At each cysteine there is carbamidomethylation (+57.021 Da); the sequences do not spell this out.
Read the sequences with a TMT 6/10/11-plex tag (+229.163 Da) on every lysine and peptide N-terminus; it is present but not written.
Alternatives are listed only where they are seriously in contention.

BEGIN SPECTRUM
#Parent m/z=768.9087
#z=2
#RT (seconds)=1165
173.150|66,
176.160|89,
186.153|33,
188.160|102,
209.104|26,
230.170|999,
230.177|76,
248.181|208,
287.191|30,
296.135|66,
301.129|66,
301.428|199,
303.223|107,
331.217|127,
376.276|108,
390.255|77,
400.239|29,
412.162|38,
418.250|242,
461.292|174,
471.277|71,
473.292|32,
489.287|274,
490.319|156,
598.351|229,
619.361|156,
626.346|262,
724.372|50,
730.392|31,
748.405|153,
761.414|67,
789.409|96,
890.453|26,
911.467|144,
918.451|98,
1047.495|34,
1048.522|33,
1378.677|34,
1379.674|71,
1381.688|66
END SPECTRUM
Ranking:
1. TSAHYEENK 99%
Theoretical neutral mass: 1535.7986 Da | Error: +2.8 ppm | Intensity explained: 79% | Bonds covered: 8 of 8 | Observed mass: 1535.803 Da | Residues whose order the peaks leave open: none
Peaks accounted for: 376.276 -> y1 | 490.319 -> y2 | 619.361 -> y3 | 748.405 -> y4 | 911.467 -> y5 | 1048.522 -> y6 | 331.217 -> b1 | 418.250 -> b2 | 489.287 -> b3 | 626.346 -> b4 | 789.409 -> b5 | 918.451 -> b6 | 1047.495 -> b7 | 473.292 -> y2-17 | 730.392 -> y4-18 | 400.239 -> b2-18 | 471.277 -> b3-18 | 303.223 -> a1 | 390.255 -> a2 | 461.292 -> a3 | 598.351 -> a4 | 761.414 -> a5 | 890.453 -> a6 | 209.104 -> AH internal | 296.135 -> SAH internal | 301.129 -> HY internal | 230.170 -> whole tag

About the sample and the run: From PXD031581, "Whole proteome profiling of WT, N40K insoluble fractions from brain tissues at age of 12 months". Taxonomy: Mus musculus. The protein sample was treated with trypsin for digestion. Mass spectrometer Q Exactive HF, fragmentation HCD.